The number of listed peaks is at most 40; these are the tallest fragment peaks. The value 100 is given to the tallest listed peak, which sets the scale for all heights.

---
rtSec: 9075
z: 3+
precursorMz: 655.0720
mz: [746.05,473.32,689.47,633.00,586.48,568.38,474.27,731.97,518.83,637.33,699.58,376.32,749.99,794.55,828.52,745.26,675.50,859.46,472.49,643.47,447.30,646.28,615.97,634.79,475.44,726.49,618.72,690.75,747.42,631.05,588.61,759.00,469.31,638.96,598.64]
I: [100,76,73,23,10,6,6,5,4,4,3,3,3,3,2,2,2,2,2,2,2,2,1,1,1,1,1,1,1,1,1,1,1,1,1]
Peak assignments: 376.32 (y1), 473.32 (y2), 474.27 (y2 isotope), 518.83 (b8++), 586.48 (y3), 633.00 (b10++), 689.47 (b11++), 699.58 (y4), 746.05 (b12++), 794.55 (b13++), 828.52 (y5)
Hits:
  (+229.16)-SIHGDVVVVELLPK(+229.16), probability 99%
Precursor error: +1.1 ppm
Explained intensity: 86%
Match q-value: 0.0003
Protein's organism: Homo sapiens
Neutral mass: 1962.194 Da
Stretches of unproven order: S1-V8

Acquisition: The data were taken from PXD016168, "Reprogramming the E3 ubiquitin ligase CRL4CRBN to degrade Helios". The sample analysed here came from Homo sapiens. Sample details: run type: fraction series; strain: Jurkat; material: cells; health: T-cell acute lymphoblastic leukemia cell line; time: 4 hours; tmt channels: vehicle (DMSO) x3, ALV1 1 µM, ALV2 1 µM; fraction: 9. For digestion, trypsin was used. Instrument = Orbitrap Fusion Lumos; fragmentation = CID. Fragment masses are of low resolution, good to about 0.5 m/z.